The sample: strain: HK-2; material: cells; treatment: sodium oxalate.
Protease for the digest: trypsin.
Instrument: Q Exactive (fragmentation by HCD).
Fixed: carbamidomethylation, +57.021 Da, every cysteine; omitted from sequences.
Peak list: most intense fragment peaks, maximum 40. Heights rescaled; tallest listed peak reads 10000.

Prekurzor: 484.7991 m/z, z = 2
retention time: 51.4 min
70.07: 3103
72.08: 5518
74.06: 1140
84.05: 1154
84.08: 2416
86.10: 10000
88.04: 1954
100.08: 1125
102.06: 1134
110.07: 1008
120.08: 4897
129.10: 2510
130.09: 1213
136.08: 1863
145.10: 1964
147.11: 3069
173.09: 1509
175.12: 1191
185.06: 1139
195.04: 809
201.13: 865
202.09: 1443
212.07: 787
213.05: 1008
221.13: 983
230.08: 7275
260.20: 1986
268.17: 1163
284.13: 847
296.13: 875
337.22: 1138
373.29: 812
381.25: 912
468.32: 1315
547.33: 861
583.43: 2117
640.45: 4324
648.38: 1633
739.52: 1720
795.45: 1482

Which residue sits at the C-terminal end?
That is lysine (K).

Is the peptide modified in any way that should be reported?
No, none to report.

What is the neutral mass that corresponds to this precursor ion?
First m/z − 1.00728, then × 2: 967.584 Da.

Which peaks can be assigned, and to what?
147.11	y1 +K
260.20	y2 +I
373.29	y3 +I
583.43	y5 +PL
640.45	y6 +G
739.52	y7 +V
230.08	b2 +DN
129.10	y1-H2O
130.09	y1-NH3
212.07	b2-H2O
213.05	b2-NH3
88.04	a1
202.09	a2
268.17	internal GPL
381.25	internal GPLI
70.07	imm(P)
72.08	imm(V)
84.08	imm(K-NH3)
86.10	imm(L/I)

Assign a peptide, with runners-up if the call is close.
DNVGPLIIK (95%)